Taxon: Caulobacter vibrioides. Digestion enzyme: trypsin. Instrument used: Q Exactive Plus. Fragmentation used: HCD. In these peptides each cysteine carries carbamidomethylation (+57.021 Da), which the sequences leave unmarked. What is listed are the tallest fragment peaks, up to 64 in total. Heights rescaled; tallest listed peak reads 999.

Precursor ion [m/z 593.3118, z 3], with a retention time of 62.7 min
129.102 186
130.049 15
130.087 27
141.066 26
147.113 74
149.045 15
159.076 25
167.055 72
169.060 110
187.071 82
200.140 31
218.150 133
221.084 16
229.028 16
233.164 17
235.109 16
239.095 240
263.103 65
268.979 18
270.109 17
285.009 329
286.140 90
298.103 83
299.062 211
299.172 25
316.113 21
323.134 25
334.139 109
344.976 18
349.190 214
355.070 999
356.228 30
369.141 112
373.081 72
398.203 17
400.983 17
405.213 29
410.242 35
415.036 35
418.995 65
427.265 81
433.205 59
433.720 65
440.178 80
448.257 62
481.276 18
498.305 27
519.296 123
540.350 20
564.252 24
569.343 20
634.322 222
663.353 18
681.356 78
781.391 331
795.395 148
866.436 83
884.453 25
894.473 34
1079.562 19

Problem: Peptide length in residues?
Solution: Residues: 17.

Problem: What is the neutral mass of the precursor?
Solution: 1776.914 Da, where the mass equals 3 times (m/z − 1.00728).

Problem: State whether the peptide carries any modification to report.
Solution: No, none.

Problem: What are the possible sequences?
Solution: EGEAAKLNALFDAVMAK
Confidence: high, 99%
Competing matches: -

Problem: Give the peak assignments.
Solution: 781.391 y7, 634.322 y6, 349.190 y3, 129.102 y1-H2O, 795.395 b8-H2O, 218.150 y2, 519.296 y5, 369.141 b4-H2O, 169.060 b2-H2O, 334.139 int(FDA), 286.140 int(DAV), 298.103 b3-H2O, 866.436 b9-H2O, 187.071 b2, 427.265 int(AKLN), 440.178 b5-H2O, 681.356 b7-H2O, 147.113 y1, 263.103 int(FD), 433.720 b9-H2O++, 448.257 y4, 433.205 int(FDAV), 894.473 y8, 200.140 y2-H2O, 356.228 int(KLN), 130.087 y1-NH3, 884.453 b9, 159.076 a2, 299.172 int(LNA), 316.113 b3, 1079.562 y10, 398.203 b8-H2O++, 235.109 int(FD-CO)